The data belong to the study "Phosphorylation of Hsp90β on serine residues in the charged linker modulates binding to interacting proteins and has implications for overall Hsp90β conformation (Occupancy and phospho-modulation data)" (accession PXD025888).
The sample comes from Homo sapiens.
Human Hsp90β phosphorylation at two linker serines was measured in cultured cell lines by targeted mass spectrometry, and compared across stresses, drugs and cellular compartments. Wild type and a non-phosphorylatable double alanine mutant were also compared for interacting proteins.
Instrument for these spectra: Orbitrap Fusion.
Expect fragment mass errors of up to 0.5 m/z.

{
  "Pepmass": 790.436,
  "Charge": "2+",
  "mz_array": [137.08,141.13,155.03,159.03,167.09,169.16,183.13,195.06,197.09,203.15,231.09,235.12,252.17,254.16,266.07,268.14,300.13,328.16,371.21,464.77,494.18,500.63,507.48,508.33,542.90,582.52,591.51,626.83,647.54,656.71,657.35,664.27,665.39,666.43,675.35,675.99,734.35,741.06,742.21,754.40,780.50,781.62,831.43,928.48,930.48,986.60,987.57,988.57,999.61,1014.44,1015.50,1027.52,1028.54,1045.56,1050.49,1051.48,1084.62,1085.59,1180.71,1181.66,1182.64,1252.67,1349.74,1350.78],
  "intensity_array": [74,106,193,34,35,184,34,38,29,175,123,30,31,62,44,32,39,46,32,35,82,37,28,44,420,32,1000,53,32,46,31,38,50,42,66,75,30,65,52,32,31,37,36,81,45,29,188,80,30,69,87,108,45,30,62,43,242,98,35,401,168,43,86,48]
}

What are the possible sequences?
1. VMPAPPPK[Label:13C(6)15N(2)]ENAWVK[Label:13C(6)15N(2)], secure, 99%

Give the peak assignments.
m/z 155.03: y(1)
m/z 254.16: y(2)
m/z 754.40: y(6)
m/z 987.57: y(8)
m/z 1084.62: y(9)
m/z 542.90: y(9)²⁺
m/z 1181.66: y(10)
m/z 591.51: y(10)²⁺
m/z 1252.67: y(11)
m/z 626.83: y(11)²⁺
m/z 1349.74: y(12)
m/z 675.35: y(12)²⁺
m/z 741.06: y(13)²⁺
m/z 231.09: b(2)
m/z 328.16: b(3)
m/z 137.08: y(1)-H2O
m/z 203.15: a(2)
m/z 300.13: a(3)
m/z 371.21: a(4)
m/z 494.18: y(8)²⁺ or y(4)-NH3
m/z 781.62: precursor-H2O²⁺
m/z 159.03: imm W
m/z 988.57: y(8) iso1
m/z 1085.59: y(9) iso1
m/z 1182.64: y(10) iso1
m/z 1350.78: y(12) iso1

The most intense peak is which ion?
The m/z 591.51 peak is y(10)²⁺, meaning the last 10 residues (PPPKENAWVK), charge 2+.

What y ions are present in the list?
y1, y2, y6, y8, y9, y10, y11, y12 and y13.